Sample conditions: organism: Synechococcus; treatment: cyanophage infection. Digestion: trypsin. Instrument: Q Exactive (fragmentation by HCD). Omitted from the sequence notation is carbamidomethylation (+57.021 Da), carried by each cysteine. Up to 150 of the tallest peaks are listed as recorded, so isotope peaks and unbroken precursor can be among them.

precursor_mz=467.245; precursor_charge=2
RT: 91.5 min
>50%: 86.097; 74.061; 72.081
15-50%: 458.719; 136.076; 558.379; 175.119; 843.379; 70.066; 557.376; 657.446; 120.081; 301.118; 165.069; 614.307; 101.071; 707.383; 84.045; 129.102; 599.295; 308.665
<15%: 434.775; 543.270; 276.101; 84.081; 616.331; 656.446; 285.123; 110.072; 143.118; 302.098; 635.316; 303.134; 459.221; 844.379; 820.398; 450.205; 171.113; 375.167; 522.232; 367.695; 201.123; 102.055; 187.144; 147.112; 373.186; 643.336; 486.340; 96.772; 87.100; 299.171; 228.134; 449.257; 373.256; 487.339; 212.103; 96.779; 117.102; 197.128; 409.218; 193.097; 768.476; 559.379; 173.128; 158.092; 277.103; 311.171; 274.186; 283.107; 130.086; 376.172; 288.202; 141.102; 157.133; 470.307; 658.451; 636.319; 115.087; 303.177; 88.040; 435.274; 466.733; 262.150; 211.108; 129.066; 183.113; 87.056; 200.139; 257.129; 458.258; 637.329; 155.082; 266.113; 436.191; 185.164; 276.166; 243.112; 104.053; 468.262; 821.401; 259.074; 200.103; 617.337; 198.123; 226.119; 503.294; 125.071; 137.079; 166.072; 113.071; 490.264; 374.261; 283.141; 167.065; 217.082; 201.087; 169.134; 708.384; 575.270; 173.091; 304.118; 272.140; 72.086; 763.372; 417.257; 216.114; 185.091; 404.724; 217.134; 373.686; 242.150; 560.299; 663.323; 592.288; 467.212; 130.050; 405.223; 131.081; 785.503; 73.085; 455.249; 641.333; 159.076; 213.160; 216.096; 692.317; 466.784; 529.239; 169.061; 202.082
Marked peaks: 175.119 (y1 +R), 276.166 (y2 +T), 522.232 (y4 +DM), 635.316 (y5 +I), 763.372 (y6 +Q), 820.398 (y7 +G), 171.113 (b2 +LG), 299.171 (b3 +Q), 158.092 (y1-NH3), 373.186 (y6-H2O(2+)), 143.118 (a2), 74.061 (immonium T), 84.045 (immonium Q-NH3), 86.097 (immonium L/I), 88.040 (immonium D), 101.071 (immonium Q), 104.053 (immonium M), 87.100 (immonium L/I 13C), 373.686 (y6-H2O(2+) 13C), 636.319 (y5 13C), 821.401 (y7 13C)
Rank 1: LGQIDMTR, 0.99
Formula: C38H68N12O13S
Calculated monoisotopic mass: 932.4750 Da
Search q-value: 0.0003
Likely also present: M[+15.9949]QVAIVVR, 2+, precursor 466.27. Ions: 274.186 (y2), 276.101 (b2), 373.256 (y3), 375.167 (b3), 486.340 (y4), 557.376 (y5), 656.446 (y6)